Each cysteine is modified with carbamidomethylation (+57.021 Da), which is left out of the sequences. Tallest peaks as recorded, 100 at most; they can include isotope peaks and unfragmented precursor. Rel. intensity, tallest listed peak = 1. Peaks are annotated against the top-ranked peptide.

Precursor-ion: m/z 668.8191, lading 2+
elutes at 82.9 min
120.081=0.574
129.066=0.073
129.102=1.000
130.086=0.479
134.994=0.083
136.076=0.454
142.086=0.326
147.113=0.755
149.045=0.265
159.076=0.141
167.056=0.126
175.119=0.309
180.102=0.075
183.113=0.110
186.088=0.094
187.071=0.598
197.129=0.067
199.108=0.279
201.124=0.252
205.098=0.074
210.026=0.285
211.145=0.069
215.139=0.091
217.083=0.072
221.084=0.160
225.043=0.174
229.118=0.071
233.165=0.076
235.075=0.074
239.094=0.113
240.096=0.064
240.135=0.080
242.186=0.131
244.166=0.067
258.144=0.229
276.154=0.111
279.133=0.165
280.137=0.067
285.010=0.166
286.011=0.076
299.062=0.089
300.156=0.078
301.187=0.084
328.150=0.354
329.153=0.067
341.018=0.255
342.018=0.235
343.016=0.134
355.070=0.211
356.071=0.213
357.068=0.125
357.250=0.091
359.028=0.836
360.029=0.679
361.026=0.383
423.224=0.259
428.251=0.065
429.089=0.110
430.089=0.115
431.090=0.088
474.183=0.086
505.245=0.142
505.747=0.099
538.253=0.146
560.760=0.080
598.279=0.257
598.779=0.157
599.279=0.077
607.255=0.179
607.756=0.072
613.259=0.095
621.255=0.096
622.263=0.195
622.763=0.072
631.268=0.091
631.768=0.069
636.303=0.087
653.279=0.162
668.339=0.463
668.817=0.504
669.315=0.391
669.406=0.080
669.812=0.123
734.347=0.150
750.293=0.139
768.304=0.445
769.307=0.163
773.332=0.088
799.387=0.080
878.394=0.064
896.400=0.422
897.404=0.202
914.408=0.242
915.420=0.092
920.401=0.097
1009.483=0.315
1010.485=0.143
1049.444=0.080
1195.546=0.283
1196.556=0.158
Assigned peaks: Imm-F = 120.081, y1-H2O+ = 129.102, y1-NH3+ = 130.086, b1+ = 142.086, y1+ = 147.113, b2+ = 199.108, y2-H2O+ = 258.144, y2+ = 276.154, a3+ = 300.156, b3+ = 328.150, b3+ M+1 = 329.153, y3+ = 423.224, internal GELK = 428.251, internal KDDD = 474.183, y8++ = 505.245, y8++ M+1 = 505.747, y4+ = 538.253, y9-H2O++ = 560.760, y10++ = 598.279, y10++ M+1 = 598.779, y10++ M+2 = 599.279, y5+ = 653.279, precursor++ = 668.817, precursor++ M+1 = 669.315, precursor++ M+2 = 669.812, y6-H2O+ = 750.293, y6+ = 768.304, y6+ M+1 = 769.307, b7+ = 799.387, y7-H2O+ = 878.394, y7+ = 896.400, y7+ M+1 = 897.404, b8+ = 914.408, b8+ M+1 = 915.420, y8+ = 1009.483, y8+ M+1 = 1010.485, y10+ = 1195.546, y10+ M+1 = 1196.556
First choice: (+42.01)-VGELKDDDFEK [90%]
PTMs: acetylation on the N-terminus
Monoisotopic mass: 1335.6194 Da
Intensity explained: 48%
Cleavages seen: 10 of 10
Protein match: Dual specificity mitogen-activated protein kinase kinase 1 (MAP2K1, Q02750)
Residues: 60-70
Protein's organism: Homo sapiens
Neutral mass: 1335.624 Da

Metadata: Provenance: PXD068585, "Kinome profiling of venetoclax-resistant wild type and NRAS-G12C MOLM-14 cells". The sample was sourced from Homo sapiens. The peptides come from proteins digested with trypsin. Fragmentation: HCD; instrument: Q Exactive HF.